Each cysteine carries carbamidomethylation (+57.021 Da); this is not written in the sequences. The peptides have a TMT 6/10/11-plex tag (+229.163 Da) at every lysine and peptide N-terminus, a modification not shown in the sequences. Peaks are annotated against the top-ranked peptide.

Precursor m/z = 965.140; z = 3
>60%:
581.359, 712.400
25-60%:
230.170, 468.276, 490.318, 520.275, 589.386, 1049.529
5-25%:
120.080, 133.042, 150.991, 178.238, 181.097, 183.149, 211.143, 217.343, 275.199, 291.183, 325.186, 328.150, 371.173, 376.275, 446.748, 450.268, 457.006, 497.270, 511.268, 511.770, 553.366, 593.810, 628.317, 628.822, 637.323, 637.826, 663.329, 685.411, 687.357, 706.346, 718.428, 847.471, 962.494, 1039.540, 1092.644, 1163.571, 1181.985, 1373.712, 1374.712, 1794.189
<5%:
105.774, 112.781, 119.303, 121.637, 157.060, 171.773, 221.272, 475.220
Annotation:
120.080,Imm-F
133.042,Imm-C(cam)
183.149,internal-PL-CO
211.143,internal-PL
230.170,tag ion
291.183,b3++
325.186,internal-PLN
328.150,internal-PTE
371.173,internal-CPL
376.275,y1+
446.748,b6-H2O++
450.268,b2-H2O+
468.276,b2+
475.220,internal-PTEF
490.318,y2+
511.268,b7-H2O++
520.275,b7++
553.366,a3+
581.359,b3+
589.386,y3+
593.810,b8++
628.317,b9-H2O++
628.822,b9-H2O++ isotope
637.323,b9++
637.826,b9++ isotope
687.357,y10++
712.400,b4+
718.428,y4+
847.471,y5+
962.494,y6+
1039.540,b7+
1049.529,y7+
1163.571,y8+
1373.712,y10+
1374.712,y10+ isotope
Top candidate: THIMPTEFSSCPLNSDEEVNK
Est. probability: 99%
Other possibilities: none found
Modified residues: only the fixed ones
Monoisotopic mass: 2892.4039 Da
Intensity explained: 83%
Bond coverage: 15 of 20
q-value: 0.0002
From protein: Chromosome 11 open reading frame 54 (CD1H11orf54, A0ABI7XIT2)
Residues: 199-219
Measured neutral mass: 2892.398 Da
Residues the ladder does not order: T1-H2, P5-E7, S10-C11, P12-L13

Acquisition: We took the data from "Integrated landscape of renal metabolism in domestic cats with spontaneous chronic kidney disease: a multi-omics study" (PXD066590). The sample comes from Felis catus. Sample conditions: material: kidney cortex. The peptides come from proteins digested with trypsin. Run on Orbitrap Fusion Lumos.